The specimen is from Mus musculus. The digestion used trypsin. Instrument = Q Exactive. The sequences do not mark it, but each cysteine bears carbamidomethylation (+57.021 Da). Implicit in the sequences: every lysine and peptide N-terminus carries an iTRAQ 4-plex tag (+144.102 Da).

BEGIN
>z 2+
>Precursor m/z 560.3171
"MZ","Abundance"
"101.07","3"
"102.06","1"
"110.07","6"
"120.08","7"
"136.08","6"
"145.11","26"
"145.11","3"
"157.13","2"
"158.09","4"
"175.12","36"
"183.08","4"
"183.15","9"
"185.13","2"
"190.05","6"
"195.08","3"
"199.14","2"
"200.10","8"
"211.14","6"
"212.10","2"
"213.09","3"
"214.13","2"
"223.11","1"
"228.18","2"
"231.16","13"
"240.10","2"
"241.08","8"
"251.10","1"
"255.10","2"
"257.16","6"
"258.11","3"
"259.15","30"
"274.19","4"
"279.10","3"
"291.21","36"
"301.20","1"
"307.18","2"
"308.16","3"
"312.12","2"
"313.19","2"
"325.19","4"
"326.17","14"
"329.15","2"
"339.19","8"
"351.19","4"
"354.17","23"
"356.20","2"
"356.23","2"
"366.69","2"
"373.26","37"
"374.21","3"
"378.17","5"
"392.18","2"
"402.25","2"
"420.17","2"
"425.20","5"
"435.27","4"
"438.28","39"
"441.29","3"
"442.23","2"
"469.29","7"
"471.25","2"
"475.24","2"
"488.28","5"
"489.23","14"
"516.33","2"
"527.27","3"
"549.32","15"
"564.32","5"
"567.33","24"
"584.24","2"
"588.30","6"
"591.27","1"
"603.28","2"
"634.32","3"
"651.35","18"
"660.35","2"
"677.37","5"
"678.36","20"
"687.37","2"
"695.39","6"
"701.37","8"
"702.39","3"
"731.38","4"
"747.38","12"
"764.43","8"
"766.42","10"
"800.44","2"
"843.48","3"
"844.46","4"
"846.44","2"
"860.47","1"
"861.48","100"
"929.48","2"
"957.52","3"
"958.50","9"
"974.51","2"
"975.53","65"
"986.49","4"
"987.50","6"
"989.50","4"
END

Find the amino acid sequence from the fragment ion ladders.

Since the precursor at m/z 560.3171 has charge 2+, its neutral mass is 1118.620 Da.

y series | from C-terminus | start H2O + H+ (19.018):
y1 175.12: +156.10 = R
y2 274.19: +99.07 = V
y3 373.26: +99.07 = V
y4 488.28: +115.02 = D
y5 651.35: +163.07 = Y
y6 764.43: +113.08 = L/I
y7 861.48: +97.05 = P
Last y ion to MH+: 258.15 = N with the terminal +144.10

b ladder, read from the N-terminal end, beginning with a proton (1.007):
b1 259.15: +258.14 = N with the terminal +144.10
b2 356.20: +97.05 = P
b3 469.29: +113.09 = L/I
b5 747.38: +278.09 = tentatively D + Y, or F + M, or M + M(+15.99), order unknown
b6 846.44: +99.06 = V
From the final b ion to the whole peptide (MH+ minus water): 255.18 = tentatively R + V, order unknown

The matching peptide is NPIYDVVR; 1118.621 Da is its calculated mass. The steps do not tell L from I, so the letters chosen there are not shown by the ladders.

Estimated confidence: 0.99
Annotated peaks: 136.08 Imm-Y; 145.11 cleaved tag; 158.09 y1-NH3; 175.12 y1; 231.16 a1; 257.16 y2-NH3; 259.15 b1; 274.19 y2; 356.20 b2; 356.23 y3-NH3; 373.26 y3; 374.21 y6-NH3 2+; 378.17 internal YDV; 392.18 internal IYD; 441.29 a3; 469.29 b3; 471.25 y4-NH3; 488.28 y4; 489.23 internal PIYD; 588.30 internal PIYDV; 634.32 y5-NH3; 651.35 y5; 687.37 internal PIYDVV; 747.38 b5; 764.43 y6; 843.48 y7-H2O; 844.46 y7-NH3; 846.44 b6; 861.48 y7